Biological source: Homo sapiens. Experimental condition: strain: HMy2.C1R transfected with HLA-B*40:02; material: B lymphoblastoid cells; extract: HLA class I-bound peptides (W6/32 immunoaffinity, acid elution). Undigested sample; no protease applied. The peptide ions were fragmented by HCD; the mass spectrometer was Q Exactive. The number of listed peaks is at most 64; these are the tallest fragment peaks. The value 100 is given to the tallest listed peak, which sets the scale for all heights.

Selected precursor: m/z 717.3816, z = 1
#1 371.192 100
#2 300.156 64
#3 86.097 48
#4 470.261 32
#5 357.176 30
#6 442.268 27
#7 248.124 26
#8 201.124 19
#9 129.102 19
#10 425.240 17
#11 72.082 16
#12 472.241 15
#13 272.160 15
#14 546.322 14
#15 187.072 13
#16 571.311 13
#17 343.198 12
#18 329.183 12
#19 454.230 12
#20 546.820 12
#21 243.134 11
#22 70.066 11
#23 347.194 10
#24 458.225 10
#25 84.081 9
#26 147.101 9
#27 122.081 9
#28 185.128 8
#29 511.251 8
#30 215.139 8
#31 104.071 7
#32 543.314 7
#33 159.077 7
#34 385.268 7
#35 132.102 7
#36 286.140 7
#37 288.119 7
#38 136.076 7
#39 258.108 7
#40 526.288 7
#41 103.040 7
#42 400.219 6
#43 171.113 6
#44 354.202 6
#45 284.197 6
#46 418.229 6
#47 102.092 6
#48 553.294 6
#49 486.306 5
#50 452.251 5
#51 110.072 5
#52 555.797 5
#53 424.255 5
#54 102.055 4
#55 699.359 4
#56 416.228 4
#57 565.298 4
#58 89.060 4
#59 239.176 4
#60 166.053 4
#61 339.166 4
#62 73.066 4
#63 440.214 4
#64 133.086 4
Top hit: GEIAVTGA (0.98)
Modified residues: none | Elemental formula: C30H52N8O12 | Error: +5.4 ppm | Bond coverage: 5 of 7 | Source protein: Protein mono-ADP-ribosyltransferase PARP9 (PARP9, Q8IXQ6) | Residues: 178-185 | Organism: Homo sapiens | Neutral mass: 716.374 Da
Fragment annotation: 72.08 is immonium V, 86.10 is immonium L/I, 102.06 is immonium E, 159.08 is a2, 171.11 is AV internal, 185.13 is IA internal, 187.07 is b2, 201.12 is VT internal, 215.14 is EI-CO internal, 243.13 is EI internal, 248.12 is y3, 272.16 is a3, 284.20 is IAV internal, 300.16 is b3, 329.18 is y4-H2O, 343.20 is a4, 347.19 is y4, 371.19 is b4, 400.22 is y5-H2O, 418.23 is y5, 442.27 is a5, 452.25 is b5-H2O, 470.26 is b5, 543.31 is a6, 553.29 is b6-H2O, 571.31 is b6